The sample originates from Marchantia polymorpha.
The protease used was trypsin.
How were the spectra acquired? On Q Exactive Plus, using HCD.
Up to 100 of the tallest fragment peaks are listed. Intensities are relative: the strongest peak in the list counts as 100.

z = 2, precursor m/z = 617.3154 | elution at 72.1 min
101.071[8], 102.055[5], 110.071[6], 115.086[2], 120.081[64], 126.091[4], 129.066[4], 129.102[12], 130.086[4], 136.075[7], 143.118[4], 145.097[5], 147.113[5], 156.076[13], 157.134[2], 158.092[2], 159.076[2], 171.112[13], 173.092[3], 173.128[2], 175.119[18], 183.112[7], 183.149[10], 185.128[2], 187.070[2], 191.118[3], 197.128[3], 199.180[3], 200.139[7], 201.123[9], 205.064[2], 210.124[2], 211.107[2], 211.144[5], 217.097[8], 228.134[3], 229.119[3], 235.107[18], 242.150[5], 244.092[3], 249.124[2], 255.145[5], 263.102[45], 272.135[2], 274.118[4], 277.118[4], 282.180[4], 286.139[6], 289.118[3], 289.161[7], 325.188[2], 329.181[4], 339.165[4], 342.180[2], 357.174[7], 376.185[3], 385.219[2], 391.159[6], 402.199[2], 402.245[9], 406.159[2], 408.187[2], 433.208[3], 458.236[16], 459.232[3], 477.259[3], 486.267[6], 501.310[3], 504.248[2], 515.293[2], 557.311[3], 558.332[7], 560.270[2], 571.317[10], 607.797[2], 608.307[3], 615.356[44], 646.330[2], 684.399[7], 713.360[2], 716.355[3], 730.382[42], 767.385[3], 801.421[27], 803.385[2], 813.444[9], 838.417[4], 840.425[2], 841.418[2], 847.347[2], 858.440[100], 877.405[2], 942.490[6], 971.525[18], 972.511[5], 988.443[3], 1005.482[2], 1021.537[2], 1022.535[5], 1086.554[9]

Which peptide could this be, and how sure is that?
FDIGADGGVLNR
Certainty: 99%
Alternatives: none in contention

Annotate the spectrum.
ion	m/z
int(GA-CO)	101.071
imm(F)	120.081
int(GA)	129.066
int(IG-CO)	143.118
y(1)-NH3	158.092
int(AD-CO)	159.076
int(IG)	171.112
y(1)	175.119
int(AD)	187.070
int(LN-CO)	200.139
int(DI-CO)	201.123
int(LN)	228.134
int(DI)	229.119
a(2)	235.107
int(IGA)	242.150
int(GAD)	244.092
b(2)	263.102
y(2)-NH3	272.135
int(DIG)	286.139
y(2)	289.161
int(DIGA)	357.174
b(3)	376.185
y(3)-NH3	385.219
y(3)	402.245
b(4)	433.208
y(10)-H2O^2	477.259
y(10)^2	486.267
y(4)	501.310
b(5)	504.248
y(5)	558.332
precursor-H2O^2	608.307
y(6)	615.356
y(7)-NH3	713.360
y(7)	730.382
y(8)	801.421
y(9)-H2O	840.425
y(9)-NH3	841.418
y(9)	858.440
y(10)	971.525
y(11)	1086.554

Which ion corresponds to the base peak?
It is y(9) at m/z 858.440: the last 9 residues (GADGGVLNR), charge 1+.

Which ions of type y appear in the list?
y1, y2, y3, y4, y5, y6, y7, y8, y9, y10 and y11.

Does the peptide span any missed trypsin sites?
No, none.

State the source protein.
SMP-30/Gluconolactonase/LRE-like region domain-containing protein (Mp_1g25000, A0AAF6AU18), residues 257 to 268.